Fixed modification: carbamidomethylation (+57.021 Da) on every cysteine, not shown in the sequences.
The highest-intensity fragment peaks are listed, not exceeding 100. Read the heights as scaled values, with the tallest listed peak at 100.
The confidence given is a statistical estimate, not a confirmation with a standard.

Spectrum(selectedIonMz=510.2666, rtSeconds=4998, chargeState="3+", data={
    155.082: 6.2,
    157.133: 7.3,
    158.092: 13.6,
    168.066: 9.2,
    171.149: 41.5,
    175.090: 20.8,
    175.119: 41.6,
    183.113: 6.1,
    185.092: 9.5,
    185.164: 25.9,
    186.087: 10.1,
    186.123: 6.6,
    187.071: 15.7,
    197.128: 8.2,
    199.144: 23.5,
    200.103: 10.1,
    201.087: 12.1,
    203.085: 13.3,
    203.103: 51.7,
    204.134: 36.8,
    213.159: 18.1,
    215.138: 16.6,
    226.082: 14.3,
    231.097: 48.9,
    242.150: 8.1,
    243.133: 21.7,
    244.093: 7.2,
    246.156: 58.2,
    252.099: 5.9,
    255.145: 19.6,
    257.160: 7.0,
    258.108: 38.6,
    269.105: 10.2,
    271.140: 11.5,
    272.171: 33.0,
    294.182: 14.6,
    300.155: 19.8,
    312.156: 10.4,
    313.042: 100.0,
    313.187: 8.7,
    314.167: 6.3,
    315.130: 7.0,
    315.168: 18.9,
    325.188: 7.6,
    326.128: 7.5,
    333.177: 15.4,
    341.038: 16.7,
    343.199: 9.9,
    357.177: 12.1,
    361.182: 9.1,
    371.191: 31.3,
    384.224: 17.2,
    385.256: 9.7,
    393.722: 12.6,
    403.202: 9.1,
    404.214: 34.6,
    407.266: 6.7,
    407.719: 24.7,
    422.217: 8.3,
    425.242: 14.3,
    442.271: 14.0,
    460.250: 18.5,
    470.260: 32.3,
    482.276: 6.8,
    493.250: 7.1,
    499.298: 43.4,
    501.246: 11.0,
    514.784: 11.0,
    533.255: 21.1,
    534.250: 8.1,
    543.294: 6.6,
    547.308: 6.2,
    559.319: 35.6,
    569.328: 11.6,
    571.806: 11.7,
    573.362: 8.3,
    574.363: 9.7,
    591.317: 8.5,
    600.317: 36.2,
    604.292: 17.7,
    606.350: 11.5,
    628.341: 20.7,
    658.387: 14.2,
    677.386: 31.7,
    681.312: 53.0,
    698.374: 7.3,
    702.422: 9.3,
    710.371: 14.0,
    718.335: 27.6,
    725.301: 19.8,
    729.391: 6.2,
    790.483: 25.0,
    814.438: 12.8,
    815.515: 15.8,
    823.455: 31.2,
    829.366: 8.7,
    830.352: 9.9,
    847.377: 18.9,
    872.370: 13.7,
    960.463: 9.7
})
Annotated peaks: {"y2-H2O": 186.123, "y2": 204.134, "b3": 258.108, "y3-H2O": 315.168, "y3": 333.177, "a4": 343.199, "b4": 371.191, "y4": 404.214, "b5": 470.260, "y5": 533.255, "b6": 569.328, "y6": 604.292, "y7": 718.335, "y8-H2O": 829.366, "y8-NH3": 830.352, "y8": 847.377, "y9": 960.463}
Leading candidate: AGELVVIENAEAEGK
Match probability: 0.99
Monoisotopic mass: 1527.7781 Da
Precursor error: -0.1 ppm
Matched intensity: 19%
Source protein: Large ribosomal subunit protein uL4 (rplD, Q5LLU7)
Residues: 119-133
Species: Ruegeria pomeroyi
Neutral mass: 1527.778 Da
Residues whose order the peaks leave open: A1-E3, G14-K15
Apparently also in the isolation window: AGGVHALAHITGGGLTENLPR (4+), giving y1 175.119, b3 186.087, y2 272.171, y3 385.256, b5 422.217, b6 493.250, y4 499.298, y5 628.341, y6 729.391

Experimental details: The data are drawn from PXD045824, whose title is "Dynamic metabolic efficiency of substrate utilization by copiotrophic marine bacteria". The study's record names Alteromonas macleodii and Ruegeria pomeroyi DSS-3. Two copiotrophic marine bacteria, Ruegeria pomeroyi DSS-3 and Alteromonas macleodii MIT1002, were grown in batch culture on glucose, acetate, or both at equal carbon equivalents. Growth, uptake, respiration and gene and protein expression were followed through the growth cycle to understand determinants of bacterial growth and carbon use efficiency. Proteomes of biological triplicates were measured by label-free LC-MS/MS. Sample conditions: strain: DSS-3; material: cells; medium: acetate. Peptides were produced with trypsin as the protease. Mass spectrometer used: Orbitrap Fusion.